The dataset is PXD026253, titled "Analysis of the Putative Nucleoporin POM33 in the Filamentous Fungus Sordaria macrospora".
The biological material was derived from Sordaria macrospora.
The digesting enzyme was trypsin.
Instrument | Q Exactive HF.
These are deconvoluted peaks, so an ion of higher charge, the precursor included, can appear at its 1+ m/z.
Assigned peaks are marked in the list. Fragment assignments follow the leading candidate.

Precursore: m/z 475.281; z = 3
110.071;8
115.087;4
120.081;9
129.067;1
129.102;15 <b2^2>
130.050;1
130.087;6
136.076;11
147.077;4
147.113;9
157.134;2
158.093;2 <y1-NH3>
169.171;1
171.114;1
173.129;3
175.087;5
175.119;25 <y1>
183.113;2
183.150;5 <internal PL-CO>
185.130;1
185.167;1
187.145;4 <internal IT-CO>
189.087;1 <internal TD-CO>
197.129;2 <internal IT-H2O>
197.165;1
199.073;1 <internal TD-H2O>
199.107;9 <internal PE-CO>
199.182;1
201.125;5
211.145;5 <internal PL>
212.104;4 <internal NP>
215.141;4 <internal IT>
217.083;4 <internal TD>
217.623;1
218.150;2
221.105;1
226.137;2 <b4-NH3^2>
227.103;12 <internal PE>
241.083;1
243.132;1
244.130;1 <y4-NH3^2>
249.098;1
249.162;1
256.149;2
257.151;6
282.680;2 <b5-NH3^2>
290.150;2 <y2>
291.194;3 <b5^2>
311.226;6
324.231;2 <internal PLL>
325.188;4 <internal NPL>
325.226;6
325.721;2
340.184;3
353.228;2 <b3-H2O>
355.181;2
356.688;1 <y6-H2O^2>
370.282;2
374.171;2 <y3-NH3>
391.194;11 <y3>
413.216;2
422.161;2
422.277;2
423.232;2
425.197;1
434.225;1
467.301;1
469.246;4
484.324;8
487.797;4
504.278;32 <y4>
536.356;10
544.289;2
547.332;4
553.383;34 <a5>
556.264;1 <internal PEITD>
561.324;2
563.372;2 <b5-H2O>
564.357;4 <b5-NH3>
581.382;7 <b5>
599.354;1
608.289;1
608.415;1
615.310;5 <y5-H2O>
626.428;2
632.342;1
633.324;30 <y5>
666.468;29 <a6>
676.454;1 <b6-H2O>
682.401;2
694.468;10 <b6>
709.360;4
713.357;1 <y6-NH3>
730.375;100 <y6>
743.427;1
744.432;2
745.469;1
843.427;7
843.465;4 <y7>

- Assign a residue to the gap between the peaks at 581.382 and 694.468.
  The peaks are 113.086 apart, matching leucine or isoleucine (L/I) with residue mass 113.084.

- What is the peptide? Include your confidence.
  #1 KKNPLLPEITDR (firm, 99%)

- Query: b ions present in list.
  b2, b5 and b6.

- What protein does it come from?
  Translocation protein SEC62 (SMACR_01015, A0A8S8ZUW4), residues 172 to 183.

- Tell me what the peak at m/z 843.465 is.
  It is y7 at m/z 843.465: the last 7 residues (LPEITDR), charge 1+.